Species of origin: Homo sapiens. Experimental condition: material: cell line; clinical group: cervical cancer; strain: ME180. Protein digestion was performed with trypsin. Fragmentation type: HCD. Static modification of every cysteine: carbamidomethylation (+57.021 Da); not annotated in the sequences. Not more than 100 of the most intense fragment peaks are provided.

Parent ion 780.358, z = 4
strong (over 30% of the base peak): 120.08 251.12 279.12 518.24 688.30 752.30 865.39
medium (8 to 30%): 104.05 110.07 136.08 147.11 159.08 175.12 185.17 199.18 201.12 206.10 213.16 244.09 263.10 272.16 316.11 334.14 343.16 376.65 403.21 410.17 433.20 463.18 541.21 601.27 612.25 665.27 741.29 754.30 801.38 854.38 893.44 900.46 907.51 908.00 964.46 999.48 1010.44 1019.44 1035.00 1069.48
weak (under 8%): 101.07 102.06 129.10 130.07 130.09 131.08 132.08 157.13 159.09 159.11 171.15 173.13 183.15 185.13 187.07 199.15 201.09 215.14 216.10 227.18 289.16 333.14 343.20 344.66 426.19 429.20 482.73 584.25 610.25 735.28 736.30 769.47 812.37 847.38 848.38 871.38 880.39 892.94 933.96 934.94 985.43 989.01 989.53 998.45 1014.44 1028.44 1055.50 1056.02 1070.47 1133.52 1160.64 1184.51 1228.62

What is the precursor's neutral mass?
The m/z less the proton mass (1.00728), all multiplied by 4, is 3117.403 Da.

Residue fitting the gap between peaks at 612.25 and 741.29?
Gap 129.04: glutamate (E), residue mass 129.04.

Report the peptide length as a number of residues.
Peptide length = 27 residues.

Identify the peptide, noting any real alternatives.
MFFDAELSQMQTHVSDTSVVLSM[Oxidation]DNNR (confidence 0.99)

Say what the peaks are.
752.30 = y6, 251.12 = a2, 865.39 = y7, 120.08 = Imm-F, 279.12 = b2, 688.30 = y6-CH4SO, 518.24 = y4, 665.27 = y5, 801.38 = y7-CH4SO, 964.46 = y8, 104.05 = Imm-M, 403.21 = y3, 433.20 = y7^2+, 376.65 = y6^2+, 185.17 = int. VL-CO, 159.08 = int. DA-CO, 900.46 = y8-CH4SO, 175.12 = y1, 110.07 = Imm-H, 741.29 = b6, 201.12 = int. LS, 1019.44 = b18-H2O^2+, 263.10 = int. FD, 601.27 = y5-CH4SO, 213.16 = int. VL, 410.17 = int. FFD, 854.38 = b7, 1069.48 = b9, 463.18 = int. FDAE, 316.11 = int. DAE, 612.25 = b5, 334.14 = int. FDA, 173.13 = int. LS-CO, 344.66 = y6-CH4SO^2+, 426.19 = b3, 199.15 = int. VV, 735.28 = y6-NH3, 201.09 = int. AE, 101.07 = Imm-Q, 187.07 = int. DA, 171.15 = int. VV-CO, 847.38 = y7-H2O, 216.10 = int. SQ, 102.06 = Imm-E, 584.25 = a5, 1028.44 = b18^2+, 482.73 = y8^2+, 429.20 = int. DAEL, 333.14 = y5^2+, 289.16 = y2

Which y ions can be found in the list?
y1, y2, y3, y4, y5, y6, y7 and y8.

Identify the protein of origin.
Keratin, type II cytoskeletal 5 (KRT5, P13647), residues 305 to 331.

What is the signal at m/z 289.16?
mz=289.16; ion=y2; description=the last 2 residues (NR), charge 1+